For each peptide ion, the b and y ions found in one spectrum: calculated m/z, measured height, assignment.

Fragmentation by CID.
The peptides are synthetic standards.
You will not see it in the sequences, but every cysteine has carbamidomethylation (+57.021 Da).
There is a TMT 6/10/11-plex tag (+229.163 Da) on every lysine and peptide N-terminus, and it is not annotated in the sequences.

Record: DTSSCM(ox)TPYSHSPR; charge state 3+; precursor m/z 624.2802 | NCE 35
{248.635, 0.08} [y4++]
{272.172, 0.12} [y2+]
{345.197, 0.08} [b1+]
{359.204, 0.19} [y3+]
{373.683, 0.04} [y6++]
{422.209, 0.62} [y7++]
{446.245, 0.08} [b2+]
{472.733, 0.15} [y8++]
{496.263, 0.15} [y4+]
{533.277, 0.12} [b3+]
{546.251, 0.19} [y9++]
{583.295, 0.31} [y5+]
{669.782, 0.04} [y11++]
{713.298, 0.04} [y12++]
{746.358, 0.08} [y6+]
{756.818, 0.15} [b11++]
{763.822, 0.08} [y13++]
{780.340, 0.27} [b5+]
{800.334, 0.19} [b12++]
{843.411, 1.00} [y7+]
{848.861, 0.15} [b13++]
{927.375, 0.12} [b6+]
{944.458, 0.15} [y8+]
{1028.423, 0.15} [b7+]

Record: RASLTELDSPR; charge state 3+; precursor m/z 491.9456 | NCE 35
{175.119, 0.04} [y1+]
{272.172, 0.02} [y2+]
{329.216, 0.02} [b4++]
{359.204, 0.39} [y3+]
{379.740, 0.03} [b5++]
{444.261, 0.14} [b6++]
{465.748, 0.01} [y8++]
{474.231, 0.05} [y4+]
{500.803, 0.02} [b7++]
{509.264, 0.02} [y9++]
{558.317, 1.00} [b8++]
{587.315, 0.07} [y5+]
{601.833, 0.10} [b9++]
{650.359, 0.05} [b10++]
{716.357, 0.02} [y6+]
{817.405, 0.01} [y7+]

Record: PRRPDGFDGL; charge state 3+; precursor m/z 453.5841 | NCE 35
{304.150, 0.06} [y3+]
{320.216, 0.06} [b3++]
{426.256, 1.00} [b5++]
{438.714, 0.18} [y8++]
{508.240, 0.06} [y5+]
{528.301, 0.09} [b7++]
{585.815, 0.24} [b8++]
{614.325, 0.67} [b9++]
{623.267, 0.09} [y6+]

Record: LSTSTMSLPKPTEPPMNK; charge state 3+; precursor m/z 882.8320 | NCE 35
{343.254, 0.07} [b1+]
{376.276, 0.08} [y1+]
{408.236, 0.07} [y5++]
{430.286, 0.06} [b2+]
{490.319, 0.04} [y2+]
{531.334, 0.05} [b3+]
{571.807, 0.01} [y8++]
{618.366, 0.05} [b4+]
{621.359, 0.05} [y3+]
{718.412, 0.11} [y4+]
{719.414, 0.09} [b5+]
{750.436, 0.03} [y9++]
{752.944, 1.00} [b10++]
{798.963, 0.85} [y10++]
{801.470, 0.02} [b11++]
{815.465, 0.91} [y5+]
{850.454, 0.23} [b6+]
{851.994, 0.14} [b12++]
{855.505, 0.15} [y11++]
{899.021, 0.04} [y12++]
{916.516, 0.76} [b13++]
{937.486, 0.20} [b7+]
{944.507, 0.05} [y6+]
{964.541, 0.08} [y13++]
{1015.065, 0.05} [y14++]
{1045.555, 0.03} [y7+]
{1050.570, 0.23} [b8+]
{1058.581, 0.07} [y15++]
{1079.089, 0.05} [b16++]
{1109.105, 0.03} [y16++]
{1136.110, 0.07} [b17++]
{1142.608, 0.46} [y8+]
{1152.621, 0.18} [y17++]
{1504.881, 0.02} [b10+]
{1596.918, 0.06} [y10+]
{1832.024, 0.02} [b13+]

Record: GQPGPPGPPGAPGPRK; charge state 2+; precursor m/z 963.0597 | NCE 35
{287.192, 0.04} [b1+]
{376.276, 0.07} [y1+]
{415.250, 0.33} [b2+]
{504.811, 0.01} [y8++]
{512.303, 0.03} [b3+]
{553.338, 0.02} [y9++]
{569.324, 0.13} [b4+]
{581.848, 0.03} [y10++]
{629.430, 0.05} [y3+]
{630.375, 0.04} [y11++]
{666.377, 0.06} [b5+]
{678.901, 0.24} [y12++]
{686.451, 0.03} [y4+]
{707.412, 0.07} [y13++]
{755.938, 1.00} [y14++]
{763.430, 0.05} [b6+]
{775.425, 0.09} [b15++]
{783.504, 0.27} [y5+]
{819.968, 0.04} [y15++]
{820.451, 0.17} [b7+]
{854.541, 0.06} [y6+]
{911.562, 0.05} [y7+]
{917.504, 0.11} [b8+]
{1008.615, 0.06} [y8+]
{1014.557, 0.01} [b9+]
{1071.578, 0.05} [b10+]
{1105.668, 0.21} [y9+]
{1142.616, 0.18} [b11+]
{1162.689, 0.07} [y10+]
{1259.742, 0.13} [y11+]
{1296.690, 0.04} [b13+]
{1356.795, 0.29} [y12+]
{1413.816, 0.07} [y13+]
{1510.869, 0.70} [y14+]
{1549.844, 0.02} [b15+]
{1638.928, 0.02} [y15+]

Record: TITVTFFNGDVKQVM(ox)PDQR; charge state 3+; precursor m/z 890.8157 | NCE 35
{303.178, 0.62} [y2+]
{331.218, 0.06} [b1+]
{444.302, 0.12} [b2+]
{515.257, 0.12} [y4+]
{545.350, 0.12} [b3+]
{644.418, 0.19} [b4+]
{662.293, 0.06} [y5+]
{673.377, 0.50} [y9++]
{745.466, 0.19} [b5+]
{759.401, 0.62} [y11++]
{761.361, 0.12} [y6+]
{816.422, 0.12} [y12++]
{955.543, 0.19} [b13++]
{963.491, 0.06} [y14++]
{1005.077, 0.31} [b14++]
{1014.015, 0.12} [y15++]
{1039.603, 0.12} [b7+]
{1063.549, 0.12} [y16++]
{1078.595, 0.31} [b15++]
{1153.646, 1.00} [b8+]
{1170.615, 0.06} [y18++]
{1184.635, 0.94} [b17++]
{1325.694, 0.25} [b10+]

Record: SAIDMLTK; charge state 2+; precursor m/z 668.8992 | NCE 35
{317.202, 0.10} [b1+]
{376.276, 0.16} [y1+]
{388.239, 0.20} [b2+]
{477.323, 0.23} [y2+]
{501.323, 0.17} [b3+]
{590.407, 0.19} [y3+]
{616.350, 1.00} [b4+]
{721.448, 0.89} [y4+]
{747.391, 0.19} [b5+]
{836.475, 0.34} [y5+]
{860.475, 0.19} [b6+]
{949.559, 0.16} [y6+]
{961.523, 0.08} [b7+]
{1020.596, 0.14} [y7+]

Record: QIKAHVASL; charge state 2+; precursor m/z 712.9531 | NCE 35
{290.171, 0.01} [y3+]
{358.229, 0.09} [b1+]
{389.239, 0.01} [y4+]
{450.308, 0.06} [b4++]
{471.313, 0.05} [b2+]
{518.837, 0.97} [b5++]
{526.298, 0.06} [y5+]
{568.371, 1.00} [b6++]
{597.336, 0.02} [y6+]
{603.890, 0.93} [b7++]
{647.406, 0.38} [b8++]
{828.571, 0.06} [b3+]
{899.608, 0.11} [b4+]
{954.593, 0.10} [y7+]
{1036.667, 0.03} [b5+]
{1067.677, 0.09} [y8+]

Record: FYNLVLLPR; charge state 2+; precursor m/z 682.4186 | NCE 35
{272.172, 0.22} [y2+]
{377.239, 0.38} [b1+]
{385.256, 0.13} [y3+]
{498.340, 0.22} [y4+]
{540.302, 0.21} [b2+]
{597.408, 0.24} [y5+]
{654.345, 0.43} [b3+]
{710.492, 0.18} [y6+]
{767.429, 0.67} [b4+]
{824.535, 0.36} [y7+]
{866.497, 0.92} [b5+]
{979.581, 1.00} [b6+]
{987.599, 0.78} [y8+]
{1092.666, 0.67} [b7+]
{1189.718, 0.05} [b8+]

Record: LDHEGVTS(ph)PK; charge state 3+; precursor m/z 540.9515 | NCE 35
{237.168, 0.03} [y2++]
{298.174, 0.05} [b3++]
{343.254, 0.03} [b1+]
{362.695, 0.16} [b4++]
{371.191, 0.09} [y4++]
{376.276, 0.17} [y1+]
{391.206, 0.44} [b5++]
{440.740, 0.78} [b6++]
{449.236, 0.05} [y6++]
{458.281, 0.11} [b2+]
{473.328, 1.00} [y2+]
{491.264, 0.74} [b7++]
{513.757, 0.24} [y7++]
{574.763, 0.07} [b8++]
{582.287, 0.03} [y8++]
{595.340, 0.19} [b3+]
{623.289, 0.02} [b9++]
{639.800, 0.09} [y9++]
{640.327, 0.08} [y3+]
{724.383, 0.42} [b4+]
{741.375, 0.15} [y4+]
{781.404, 0.05} [b5+]
{840.443, 0.02} [y5+]
{880.473, 0.14} [b6+]
{897.464, 0.04} [y6+]

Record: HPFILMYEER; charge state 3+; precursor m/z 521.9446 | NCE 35
{175.119, 0.01} [y1+]
{217.106, 0.06} [y3++]
{298.637, 0.02} [y4++]
{304.162, 0.11} [y2+]
{306.179, 0.33} [b3++]
{362.721, 0.86} [b4++]
{364.158, 0.08} [y5++]
{367.229, 0.36} [b1+]
{419.263, 1.00} [b5++]
{420.700, 0.14} [y6++]
{433.204, 0.12} [y3+]
{464.282, 0.02} [b2+]
{477.242, 0.10} [y7++]
{484.783, 0.26} [b6++]
{566.315, 0.07} [b7++]
{596.267, 0.55} [y4+]
{599.302, 0.40} [y9++]
{611.350, 0.20} [b3+]
{630.836, 0.11} [b8++]
{695.357, 0.02} [b9++]
{724.434, 0.20} [b4+]
{727.308, 0.52} [y5+]
{837.518, 0.09} [b5+]
{840.392, 0.36} [y6+]
{953.476, 0.14} [y7+]
{968.559, 0.03} [b6+]

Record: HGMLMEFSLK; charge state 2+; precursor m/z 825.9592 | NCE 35
{367.229, 0.43} [b1+]
{376.276, 1.00} [y1+]
{424.251, 0.24} [b2+]
{489.360, 0.33} [y2+]
{548.817, 0.05} [y7++]
{555.291, 0.57} [b3+]
{576.392, 0.52} [y3+]
{614.338, 0.05} [y8++]
{638.325, 0.05} [b9++]
{668.375, 0.57} [b4+]
{723.460, 0.86} [y4+]
{799.416, 0.43} [b5+]
{852.503, 0.38} [y5+]
{928.458, 0.57} [b6+]
{983.543, 0.62} [y6+]
{1075.527, 0.29} [b7+]
{1096.627, 0.62} [y7+]
{1162.559, 0.19} [b8+]
{1227.668, 0.24} [y8+]
{1275.643, 0.29} [b9+]
{1284.689, 1.00} [y9+]

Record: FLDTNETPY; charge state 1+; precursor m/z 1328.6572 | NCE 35
{377.239, 0.05} [b1+]
{490.323, 0.11} [b2+]
{605.350, 0.77} [b3+]
{706.397, 0.14} [b4+]
{724.315, 0.04} [y6+]
{820.440, 0.26} [b5+]
{949.483, 0.68} [b6+]
{1050.531, 1.00} [b7+]
{1147.583, 0.02} [b8+]